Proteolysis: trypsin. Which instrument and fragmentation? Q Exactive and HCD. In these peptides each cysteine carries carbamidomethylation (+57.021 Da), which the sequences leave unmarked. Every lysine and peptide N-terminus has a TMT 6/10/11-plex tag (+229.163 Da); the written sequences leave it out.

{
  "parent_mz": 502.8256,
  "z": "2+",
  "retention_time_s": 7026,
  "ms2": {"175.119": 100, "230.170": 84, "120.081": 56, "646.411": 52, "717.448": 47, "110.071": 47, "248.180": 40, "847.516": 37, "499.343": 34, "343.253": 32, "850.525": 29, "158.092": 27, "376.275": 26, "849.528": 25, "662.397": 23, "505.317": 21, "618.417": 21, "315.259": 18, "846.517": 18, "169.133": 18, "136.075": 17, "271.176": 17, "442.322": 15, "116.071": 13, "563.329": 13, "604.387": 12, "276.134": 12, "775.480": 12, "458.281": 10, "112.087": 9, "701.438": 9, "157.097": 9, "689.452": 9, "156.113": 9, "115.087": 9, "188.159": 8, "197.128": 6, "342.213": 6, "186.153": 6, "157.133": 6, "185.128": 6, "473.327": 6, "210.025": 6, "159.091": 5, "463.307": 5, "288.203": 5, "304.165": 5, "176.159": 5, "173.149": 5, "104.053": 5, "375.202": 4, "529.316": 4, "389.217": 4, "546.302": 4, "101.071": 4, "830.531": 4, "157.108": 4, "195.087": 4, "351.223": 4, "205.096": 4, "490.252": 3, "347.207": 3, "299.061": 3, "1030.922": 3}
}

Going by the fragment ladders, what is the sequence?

With m/z 502.8256 and charge 2+, the precursor has a neutral mass of 1003.637 Da.

From a start of water plus a proton (19.018), the y ions read from the C-terminal end:
y1 175.119: +156.101 = R
y2 288.203: +113.084 = L/I
y? 563.329: +275.126 = a gap that could be F + Q
y? 662.397: +99.068 = V
Last y ion to whole peptide (MH+): 342.25 = L/I with the terminal +229.16

b series, reading in from the N-terminus, initial value a proton (1.007):
b1 343.253: +342.246 = L/I with the terminal +229.16
b2 442.322: +99.069 = V
b3 499.343: +57.021 = G
b4 646.411: +147.068 = F
b5 717.448: +71.037 = A
b6 830.531: +113.083 = L/I
Step from the last b ion to MH+ less water: 156.10 = R

The spectrum is assigned to LVGFALR, calculated mass 1003.638 Da. Note that the steps do not separate L from I.

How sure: 0.99
Interpreted peaks:
- 112.087: Imm-R-17
- 120.081: Imm-F
- 157.097: internal VG
- 157.108: y_1-18
- 157.133: internal AL-28
- 158.092: y_1-17
- 175.119: y_1
- 185.128: internal AL
- 205.096: internal GF
- 230.170: tag ion
- 271.176: y_2-17
- 276.134: internal GFA
- 288.203: y_2
- 304.165: internal VGF
- 315.259: a_1
- 342.213: y_3-17
- 343.253: b_1
- 375.202: internal VGFA
- 389.217: internal GFAL
- 442.322: b_2
- 499.343: b_3
- 546.302: y_5-17
- 563.329: y_5
- 618.417: a_4
- 646.411: b_4
- 662.397: y_6
- 689.452: a_5
- 717.448: b_5
- 830.531: b_6